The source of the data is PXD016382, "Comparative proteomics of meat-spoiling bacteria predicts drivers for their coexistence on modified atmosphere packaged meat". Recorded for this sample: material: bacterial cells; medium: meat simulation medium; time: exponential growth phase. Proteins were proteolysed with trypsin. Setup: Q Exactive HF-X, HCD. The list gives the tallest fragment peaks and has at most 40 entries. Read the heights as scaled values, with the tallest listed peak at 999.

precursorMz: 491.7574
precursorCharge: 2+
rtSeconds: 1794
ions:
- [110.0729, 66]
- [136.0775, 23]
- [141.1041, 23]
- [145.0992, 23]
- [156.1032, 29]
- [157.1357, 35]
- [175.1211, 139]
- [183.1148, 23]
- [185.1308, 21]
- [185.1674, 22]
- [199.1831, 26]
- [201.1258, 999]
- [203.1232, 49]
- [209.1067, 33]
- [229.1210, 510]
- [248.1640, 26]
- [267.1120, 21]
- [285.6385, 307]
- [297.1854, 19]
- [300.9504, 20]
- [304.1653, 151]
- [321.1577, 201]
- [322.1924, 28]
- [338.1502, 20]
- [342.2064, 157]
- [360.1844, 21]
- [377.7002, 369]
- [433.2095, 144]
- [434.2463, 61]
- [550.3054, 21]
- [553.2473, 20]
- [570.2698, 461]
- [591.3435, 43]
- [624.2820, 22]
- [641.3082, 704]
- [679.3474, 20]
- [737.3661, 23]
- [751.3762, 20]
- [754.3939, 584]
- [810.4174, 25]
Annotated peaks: 175.1211 y1 +R, 304.1653 y2 +E, 433.2095 y3 +E, 570.2698 y4 +H, 285.6385 y4^2, 641.3082 y5 +A, 321.1577 y5^2, 754.3939 y6 +L, 377.7002 y6^2, 434.2463 y7^2 +I, 229.1210 b2 +DI, 342.2064 b3 +L, 550.3054 b5 +AH, 679.3474 b6 +E, 553.2473 y4-NH3, 624.2820 y5-NH3, 737.3661 y6-NH3, 201.1258 a2, 157.1357 internal LA-CO, 185.1308 internal LA, 209.1067 internal AH, 267.1120 internal HE, 322.1924 internal LAH, 338.1502 internal AHE, 110.0729 imm H
Likeliest peptide: DILAHEER (confidence 0.99)
Modified residues: none | Calculated monoisotopic mass: 981.4880 Da | Matched intensity: 93% | Bond coverage: 7 of 7